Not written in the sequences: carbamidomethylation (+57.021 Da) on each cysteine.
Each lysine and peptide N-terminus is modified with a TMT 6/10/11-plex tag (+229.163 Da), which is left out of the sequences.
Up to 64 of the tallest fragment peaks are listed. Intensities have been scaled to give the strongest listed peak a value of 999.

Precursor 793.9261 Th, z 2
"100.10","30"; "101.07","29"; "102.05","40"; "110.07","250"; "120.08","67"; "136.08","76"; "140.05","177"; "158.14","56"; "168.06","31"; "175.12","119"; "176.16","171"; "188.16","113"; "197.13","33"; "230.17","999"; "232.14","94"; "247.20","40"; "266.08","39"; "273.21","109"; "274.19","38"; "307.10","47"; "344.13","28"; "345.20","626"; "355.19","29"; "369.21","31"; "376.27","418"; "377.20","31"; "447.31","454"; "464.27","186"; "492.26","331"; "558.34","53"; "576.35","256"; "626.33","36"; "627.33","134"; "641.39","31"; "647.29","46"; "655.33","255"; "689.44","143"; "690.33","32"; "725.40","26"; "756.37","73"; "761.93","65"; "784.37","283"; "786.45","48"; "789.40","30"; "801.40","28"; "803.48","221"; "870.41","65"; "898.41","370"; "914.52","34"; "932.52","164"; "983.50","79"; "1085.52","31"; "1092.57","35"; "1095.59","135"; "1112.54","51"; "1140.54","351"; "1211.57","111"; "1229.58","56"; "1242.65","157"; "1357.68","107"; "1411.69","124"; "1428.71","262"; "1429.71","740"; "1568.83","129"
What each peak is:
102.05  E immonium
120.08  F immonium
136.08  Y immonium
230.17  whole tag
345.20  b1
376.27  y1
447.31  y2
464.27  a2
492.26  b2
558.34  y3-H2O
576.35  y3
627.33  a3
655.33  b3
689.44  y4
756.37  a4
784.37  b4
786.45  y5-NH3
803.48  y5
870.41  a5
898.41  b5
914.52  y6-H2O
932.52  y6
1095.59  y7
1112.54  a7
1140.54  b7
1211.57  b8
1242.65  y8
Possible identities:
1. DFYENLEAK: 0.99
Modifications: only the fixed ones; Formula: C67[13C]8H113N13[15N]2O22; Monoisotopic mass: 1585.8394 Da; Mass error: -1.1 ppm; Share of listed intensity explained: 65%; Protein match: TOG domain-containing protein (NEMVEDRAFT_v1g183698, A7RZB8); Position in protein: 284-292; Protein's organism: Nematostella vectensis; Measured neutral mass: 1585.838 Da

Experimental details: The sample is from Nematostella vectensis. Experimental condition: material: decellularized mesoglea (extracellular matrix). Proteins were digested with trypsin. The experiment used Q Exactive as its mass spectrometer.